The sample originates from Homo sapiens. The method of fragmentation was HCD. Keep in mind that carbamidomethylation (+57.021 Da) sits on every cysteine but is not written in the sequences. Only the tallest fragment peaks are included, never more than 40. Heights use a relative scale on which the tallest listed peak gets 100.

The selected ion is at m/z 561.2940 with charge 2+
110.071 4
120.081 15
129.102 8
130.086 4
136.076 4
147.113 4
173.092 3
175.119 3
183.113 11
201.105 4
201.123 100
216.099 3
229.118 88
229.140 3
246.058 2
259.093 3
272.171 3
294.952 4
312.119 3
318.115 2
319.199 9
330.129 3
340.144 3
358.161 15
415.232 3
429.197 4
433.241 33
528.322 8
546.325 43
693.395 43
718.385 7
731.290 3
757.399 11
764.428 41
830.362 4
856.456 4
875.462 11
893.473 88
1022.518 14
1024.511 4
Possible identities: {"VEEAFINTAK": "99%"}
Mods: none | Monoisotopic mass: 1120.5764 Da | Backbone bonds with an ion: 8 of 9 | Precursor neutral mass: 1120.573 Da
Explained peaks:
110.071 4 ?
120.081 15 F immonium
129.102 8 y1-H2O
130.086 4 y1-NH3
136.076 4 ?
147.113 4 y1
173.092 3 internal TA
175.119 3 ?
183.113 11 ?
201.105 4 ?
201.123 100 a2
216.099 3 internal NT
229.118 88 b2
229.140 3 ?
246.058 2 ?
259.093 3 internal EE
272.171 3 ?
294.952 4 ?
312.119 3 internal EEA-H2O
318.115 2 ?
319.199 9 y3
330.129 3 internal EEA
340.144 3 ?
358.161 15 b3
415.232 3 y4-H2O
429.197 4 b4
433.241 33 y4
528.322 8 y5-H2O
546.325 43 y5
693.395 43 y6
718.385 7 ?
731.290 3 ?
757.399 11 ?
764.428 41 y7
830.362 4 ?
856.456 4 ?
875.462 11 y8-H2O
893.473 88 y8
1022.518 14 y9
1024.511 4 ?